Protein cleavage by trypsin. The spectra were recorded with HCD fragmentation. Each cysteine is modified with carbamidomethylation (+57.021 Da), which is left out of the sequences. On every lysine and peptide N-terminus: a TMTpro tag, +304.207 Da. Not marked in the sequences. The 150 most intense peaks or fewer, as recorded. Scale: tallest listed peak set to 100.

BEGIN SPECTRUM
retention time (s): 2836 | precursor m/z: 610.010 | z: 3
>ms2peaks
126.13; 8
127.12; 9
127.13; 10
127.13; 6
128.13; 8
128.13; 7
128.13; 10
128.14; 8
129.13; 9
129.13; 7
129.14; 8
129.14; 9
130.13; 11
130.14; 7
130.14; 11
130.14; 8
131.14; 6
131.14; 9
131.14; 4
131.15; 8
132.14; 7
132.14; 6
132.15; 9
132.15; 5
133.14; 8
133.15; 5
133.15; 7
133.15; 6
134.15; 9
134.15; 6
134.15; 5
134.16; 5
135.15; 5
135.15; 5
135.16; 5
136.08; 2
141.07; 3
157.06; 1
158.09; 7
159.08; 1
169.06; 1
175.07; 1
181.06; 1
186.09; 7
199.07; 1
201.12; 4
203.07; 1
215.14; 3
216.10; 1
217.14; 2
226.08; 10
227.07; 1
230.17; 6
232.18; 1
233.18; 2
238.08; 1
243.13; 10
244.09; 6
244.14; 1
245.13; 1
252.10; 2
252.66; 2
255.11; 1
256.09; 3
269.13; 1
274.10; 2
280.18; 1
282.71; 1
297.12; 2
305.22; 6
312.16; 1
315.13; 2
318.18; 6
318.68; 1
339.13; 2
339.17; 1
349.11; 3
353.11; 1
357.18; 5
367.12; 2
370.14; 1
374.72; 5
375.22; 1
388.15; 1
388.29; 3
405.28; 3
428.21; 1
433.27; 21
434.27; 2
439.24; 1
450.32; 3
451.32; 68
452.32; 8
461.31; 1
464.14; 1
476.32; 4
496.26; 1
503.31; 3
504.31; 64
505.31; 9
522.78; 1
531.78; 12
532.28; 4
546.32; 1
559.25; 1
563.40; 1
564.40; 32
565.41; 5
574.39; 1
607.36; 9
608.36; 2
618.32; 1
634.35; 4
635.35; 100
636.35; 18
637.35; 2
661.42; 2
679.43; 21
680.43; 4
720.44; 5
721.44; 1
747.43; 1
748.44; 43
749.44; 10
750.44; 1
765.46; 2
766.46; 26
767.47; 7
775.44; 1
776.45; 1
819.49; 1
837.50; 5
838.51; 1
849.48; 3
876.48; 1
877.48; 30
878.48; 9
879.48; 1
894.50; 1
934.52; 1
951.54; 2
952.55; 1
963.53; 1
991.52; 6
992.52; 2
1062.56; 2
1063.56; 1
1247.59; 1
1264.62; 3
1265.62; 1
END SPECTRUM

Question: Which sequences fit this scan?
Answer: {"QAMLENASDIK": "very high"}

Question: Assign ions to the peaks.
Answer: b3 at 635.35, y1 at 451.32, b2 at 504.31, b4 at 748.44, y2 at 564.40, b5 at 877.48, y4 at 766.46, b1 at 433.27, y3 at 679.43, b3 iso1 at 636.35, tag reporter at 130.14, tag reporter at 130.13, b4 iso1 at 749.44, EN-H2O internal at 226.08, tag reporter at 128.13, LE internal at 243.13, tag reporter at 127.13, a3 at 607.36, tag reporter at 134.15, tag reporter at 129.13, tag reporter at 131.14, tag reporter at 132.15, tag reporter at 127.12, b2 iso1 at 505.31, tag reporter at 129.14, b5 iso1 at 878.48, tag reporter at 128.13, tag reporter at 131.15, y1 iso1 at 452.32, tag reporter at 128.14, tag reporter at 126.13, tag reporter at 133.14, tag reporter at 130.14, tag reporter at 129.14, tag reporter at 132.14, NA-CO internal at 158.09, tag reporter at 130.14, NA internal at 186.09, tag reporter at 128.13, tag reporter at 133.15, tag reporter at 129.13, y4 iso1 at 767.47, tag reporter at 131.14, intact tag at 305.22, tag reporter at 132.14, EN internal at 244.09, tag reporter at 133.15, tag reporter at 134.15, tag reporter at 127.13, b6 at 991.52, tag reporter at 134.15, tag reporter at 135.16, tag reporter at 135.15, a4 at 720.44, y2 iso1 at 565.41, tag reporter at 132.15, tag reporter at 135.15, tag reporter at 134.16, y5 at 837.50, tag reporter at 133.15, LEN internal at 357.18, tag reporter at 131.14, a2 at 476.32, y3 iso1 at 680.43, ASD-H2O internal at 256.09, AS-H2O internal at 141.07, a5 at 849.48, LE-CO internal at 215.14, b9 at 1264.62, a1 at 405.28, ENA internal at 315.13, b6 iso1 at 992.52, y6 at 951.54, b1 iso1 at 434.27, ML-CO internal at 217.14, b7 at 1062.56, a3 iso1 at 608.36, y3-H2O at 661.42, ENA-H2O internal at 297.12, ASD internal at 274.10, SD internal at 203.07, NASD internal at 388.15, b3-NH3 at 618.32, a4 iso1 at 721.44, ML internal at 245.13, b9-NH3 at 1247.59, AS internal at 159.08, LENA internal at 428.21, SD-CO internal at 175.07, y5 iso1 at 838.51, y5-H2O at 819.49, LEN-H2O internal at 339.17, EN-CO internal at 216.10, y6-NH3 at 934.52, y6 iso1 at 952.55, LE internal iso1 at 244.14, y2++ at 282.71, b9 iso1 at 1265.62, a6 at 963.53, b5 iso2 at 879.48, b4 iso2 at 750.44

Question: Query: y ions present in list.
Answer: y1, y2, y3, y4, y5 and y6.

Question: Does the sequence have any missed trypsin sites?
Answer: No missed sites.

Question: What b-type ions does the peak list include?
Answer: b1, b2, b3, b4, b5, b6, b7 and b9.

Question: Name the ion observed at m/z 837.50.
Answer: The peak at m/z 837.50 belongs to y5, i.e. the last 5 residues (ASDIK), charge 1+.